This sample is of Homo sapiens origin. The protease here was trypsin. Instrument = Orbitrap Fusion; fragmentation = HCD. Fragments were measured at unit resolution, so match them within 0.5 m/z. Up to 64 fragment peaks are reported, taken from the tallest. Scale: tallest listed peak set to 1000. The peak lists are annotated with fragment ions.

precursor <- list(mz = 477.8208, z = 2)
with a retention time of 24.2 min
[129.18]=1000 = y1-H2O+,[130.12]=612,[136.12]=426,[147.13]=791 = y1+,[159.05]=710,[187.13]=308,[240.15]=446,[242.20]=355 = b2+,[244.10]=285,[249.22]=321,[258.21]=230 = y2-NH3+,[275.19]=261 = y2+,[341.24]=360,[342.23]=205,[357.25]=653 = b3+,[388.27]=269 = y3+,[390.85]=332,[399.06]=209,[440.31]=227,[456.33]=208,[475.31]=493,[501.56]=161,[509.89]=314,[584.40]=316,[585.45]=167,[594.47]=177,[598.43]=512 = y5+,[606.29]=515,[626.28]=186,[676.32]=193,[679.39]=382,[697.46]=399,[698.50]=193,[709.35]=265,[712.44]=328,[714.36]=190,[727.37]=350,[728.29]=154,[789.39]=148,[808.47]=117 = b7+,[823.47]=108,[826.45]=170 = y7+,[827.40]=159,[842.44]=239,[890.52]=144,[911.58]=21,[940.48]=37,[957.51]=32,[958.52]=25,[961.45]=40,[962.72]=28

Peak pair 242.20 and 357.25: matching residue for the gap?
Gap of 115.05 observed, consistent with residue mass 115.03 for aspartate (D).

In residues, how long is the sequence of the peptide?
Residues: 8.

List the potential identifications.
KLDPLLKK (confidence 0.98)

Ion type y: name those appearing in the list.
y1, y2, y3, y5 and y7.